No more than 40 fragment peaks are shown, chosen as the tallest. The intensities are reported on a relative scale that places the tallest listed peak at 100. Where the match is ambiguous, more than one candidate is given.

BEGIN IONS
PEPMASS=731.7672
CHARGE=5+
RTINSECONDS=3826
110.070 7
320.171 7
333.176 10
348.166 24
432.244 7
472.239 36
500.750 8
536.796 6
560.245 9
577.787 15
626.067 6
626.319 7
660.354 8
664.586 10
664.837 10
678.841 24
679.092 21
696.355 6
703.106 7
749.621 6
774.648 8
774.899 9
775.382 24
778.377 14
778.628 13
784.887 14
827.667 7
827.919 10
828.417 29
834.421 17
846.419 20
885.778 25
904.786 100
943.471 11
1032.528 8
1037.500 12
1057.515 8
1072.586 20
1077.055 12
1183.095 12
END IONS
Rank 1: [-17.0265]-QVHPDPSLLTRPEDIEHNRPVSPGGPADDLVADK (90%)
Molecular formula: C158H248N46O54
Calculated monoisotopic mass: 3653.8074 Da
Matched intensity: 62%
Cleavages seen: 13 of 33
Measured neutral mass: 3653.800 Da
Residues whose order the peaks leave open: Q1-H3, P4-D5, P6-D14, I15-S22, A32-K34
Annotation:
333.176 y_3+
432.244 y_4+
660.354 y_6+
775.382 y_7+
846.419 y_8+
943.471 y_9+
472.239 y_9++
500.750 y_10++
1057.515 y_11+
577.787 y_12++
696.355 y_20+++
1032.528 y_29+++
348.166 b_3+
560.245 b_5+
784.887 b_14++
834.421 b_22+++
885.778 b_24+++
904.786 b_25+++
1037.500 b_29+++
320.171 a_3+
110.070 Imm-H

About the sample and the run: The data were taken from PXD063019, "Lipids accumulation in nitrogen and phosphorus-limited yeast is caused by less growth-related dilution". Species listed for the study: Yarrowia lipolytica and Rhodotorula toruloides. Sample conditions: strain: IFO0880; material: cells; method: label-free data-dependent acquisition, Orbitrap Fusion Lumos. Protein digestion was performed with trypsin. Method used for fragmentation: HCD.